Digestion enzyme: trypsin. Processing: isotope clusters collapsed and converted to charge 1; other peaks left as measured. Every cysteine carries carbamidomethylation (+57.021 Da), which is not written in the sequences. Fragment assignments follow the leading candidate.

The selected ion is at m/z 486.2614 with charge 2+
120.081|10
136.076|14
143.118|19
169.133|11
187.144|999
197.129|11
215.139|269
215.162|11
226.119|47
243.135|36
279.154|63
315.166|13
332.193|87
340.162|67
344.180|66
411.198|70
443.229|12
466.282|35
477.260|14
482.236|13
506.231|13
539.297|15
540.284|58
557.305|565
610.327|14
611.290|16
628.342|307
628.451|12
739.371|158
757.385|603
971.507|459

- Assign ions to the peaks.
  332.19  y3 +NAK
557.31  y5 +PQ
279.15  y5(2+)
628.34  y6 +A
757.39  y7 +E
215.14  b2 +TL
344.18  b3 +E
315.17  y3-NH3
443.23  y4-NH3
540.28  y5-NH3
739.37  y7-H2O
197.13  b2-H2O
187.14  a2
477.26  p-H2O(2+)
226.12  internal PQ
243.14  internal LE
340.16  internal PQN
411.20  internal APQN

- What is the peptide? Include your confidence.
  TLEAPQNAK
P(correct): 98%

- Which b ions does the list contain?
  b2 and b3.

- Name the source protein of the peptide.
  Nesprin-1-like isoform X1 (LOC113497210, A0A7E5VVT2, Trichoplusia ni), residues 7733 to 7741.